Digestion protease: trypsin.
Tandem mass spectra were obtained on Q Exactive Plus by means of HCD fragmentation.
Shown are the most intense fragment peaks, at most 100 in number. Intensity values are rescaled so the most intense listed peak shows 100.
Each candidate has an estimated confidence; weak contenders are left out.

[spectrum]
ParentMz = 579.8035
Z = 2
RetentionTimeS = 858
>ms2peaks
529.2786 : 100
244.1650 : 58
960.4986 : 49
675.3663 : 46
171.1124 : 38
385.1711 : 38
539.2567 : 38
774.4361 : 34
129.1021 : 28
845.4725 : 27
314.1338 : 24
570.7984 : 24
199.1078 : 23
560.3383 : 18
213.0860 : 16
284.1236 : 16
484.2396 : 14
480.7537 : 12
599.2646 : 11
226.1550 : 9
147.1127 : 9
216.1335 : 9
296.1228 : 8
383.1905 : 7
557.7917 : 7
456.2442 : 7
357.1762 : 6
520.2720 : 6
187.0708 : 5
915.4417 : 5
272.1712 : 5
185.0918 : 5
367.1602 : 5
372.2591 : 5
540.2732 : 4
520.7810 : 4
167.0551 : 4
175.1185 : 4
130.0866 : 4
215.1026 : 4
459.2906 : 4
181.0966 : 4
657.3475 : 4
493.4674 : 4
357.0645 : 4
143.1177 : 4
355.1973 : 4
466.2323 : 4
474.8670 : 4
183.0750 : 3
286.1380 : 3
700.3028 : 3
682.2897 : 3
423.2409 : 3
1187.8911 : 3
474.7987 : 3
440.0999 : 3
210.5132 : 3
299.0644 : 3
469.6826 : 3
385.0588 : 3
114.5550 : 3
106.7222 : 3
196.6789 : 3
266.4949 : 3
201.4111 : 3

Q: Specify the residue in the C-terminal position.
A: Lysine, i.e. K.

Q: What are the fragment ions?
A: 529.2786 [y10++]; 244.1650 [y2]; 960.4986 [y9]; 675.3663 [y6]; 171.1124 [a2]; 385.1711 [b4]; 774.4361 [y7]; 129.1021 [y1-H2O]; 845.4725 [y8]; 314.1338 [b3]; 570.7984 [precursor-H2O++]; 199.1078 [b2]; 560.3383 [y5]; 213.0860 [internal-PD]; 284.1236 [internal-PDA]; 484.2396 [b5]; 480.7537 [y9++]; 599.2646 [b6]; 226.1550 [y2-H2O]; 147.1127 [y1]; 216.1335 [internal-SK]; 296.1228 [b3-H2O]; 383.1905 [internal-PDAV]; 456.2442 [a5]; 357.1762 [a4]; 520.2720 [y10-H2O++]; 187.0708 [internal-DA]; 915.4417 [b9]; 185.0918 [internal-PD-CO]; 367.1602 [b4-H2O]; 372.2591 [y3]; 130.0866 [y1-NH3]; 215.1026 [internal-VD]; 459.2906 [y4]; 181.0966 [b2-H2O]; 466.2323 [b5-H2O]; 286.1380 [a3]; 423.2409 [y8++]

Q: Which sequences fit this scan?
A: {"TPDAVDTSKPK": "firm"}

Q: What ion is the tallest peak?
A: m/z 529.2786 is identified as y10++, representing the last 10 residues (PDAVDTSKPK), charge 2+.

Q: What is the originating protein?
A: leucine--tRNA ligase (Mp_3g22600, A0AAF6B3N6), residues 163 to 173; number of other genes with the same peptide: 1.